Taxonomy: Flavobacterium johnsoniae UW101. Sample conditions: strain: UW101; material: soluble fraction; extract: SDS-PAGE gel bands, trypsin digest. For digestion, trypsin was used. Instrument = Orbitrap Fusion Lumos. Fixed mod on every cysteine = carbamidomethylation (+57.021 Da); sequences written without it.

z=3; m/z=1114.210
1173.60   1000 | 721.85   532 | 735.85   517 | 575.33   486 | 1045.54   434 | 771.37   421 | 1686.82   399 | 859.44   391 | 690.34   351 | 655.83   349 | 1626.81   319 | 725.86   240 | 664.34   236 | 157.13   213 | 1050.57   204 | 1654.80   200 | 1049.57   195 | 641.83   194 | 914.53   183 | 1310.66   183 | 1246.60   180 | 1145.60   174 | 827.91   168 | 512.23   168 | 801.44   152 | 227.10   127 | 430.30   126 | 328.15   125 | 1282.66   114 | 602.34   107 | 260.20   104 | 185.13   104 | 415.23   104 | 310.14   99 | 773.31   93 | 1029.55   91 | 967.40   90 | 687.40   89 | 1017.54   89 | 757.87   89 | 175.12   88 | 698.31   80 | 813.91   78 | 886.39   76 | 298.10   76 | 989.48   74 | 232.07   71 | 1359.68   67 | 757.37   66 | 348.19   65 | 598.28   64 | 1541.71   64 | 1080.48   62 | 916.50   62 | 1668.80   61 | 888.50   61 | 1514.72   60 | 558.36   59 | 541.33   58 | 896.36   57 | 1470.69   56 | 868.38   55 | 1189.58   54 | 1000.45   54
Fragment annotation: [(157.13, "a2+"), (185.13, "b2+"), (227.10, "PE internal"), (232.07, "CA internal"), (260.20, "y2+"), (298.10, "HC internal"), (310.14, "PET-H2O internal"), (328.15, "PET internal"), (348.19, "b3+"), (430.30, "y4+"), (541.33, "y5-NH3+"), (558.36, "y5+"), (575.33, "b5+"), (655.83, "b11++"), (687.40, "y6+"), (735.85, "b12++"), (771.37, "b13++"), (801.44, "y7+"), (827.91, "b14++"), (888.50, "a8+"), (914.53, "y8+"), (916.50, "b8+"), (1017.54, "a9+"), (1029.55, "y9+"), (1045.54, "b9+"), (1145.60, "a10+"), (1173.60, "b10+"), (1189.58, "y10+"), (1246.60, "y11+"), (1282.66, "a11+"), (1310.66, "b11+"), (1359.68, "y12+"), (1470.69, "b12+"), (1541.71, "b13+"), (1626.81, "a14+"), (1654.80, "b14+"), (1686.82, "y15+")]
Match: AIYARPPFEQHCAIPETLGCDLNEQGLLK 0.99
Mods: only the fixed ones
Molecular formula: C147H230N40O45S2
Theoretical neutral mass: 3339.6380 Da
Share of listed intensity explained: 65%
Cleavages seen: 20 of 28
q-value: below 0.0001
Organism: Flavobacterium johnsoniae
Observed mass: 3339.608 Da
Stretches of unproven order: A1-I2, A4-R5, P6-F8, P15-T17, G26-L27, L28-K29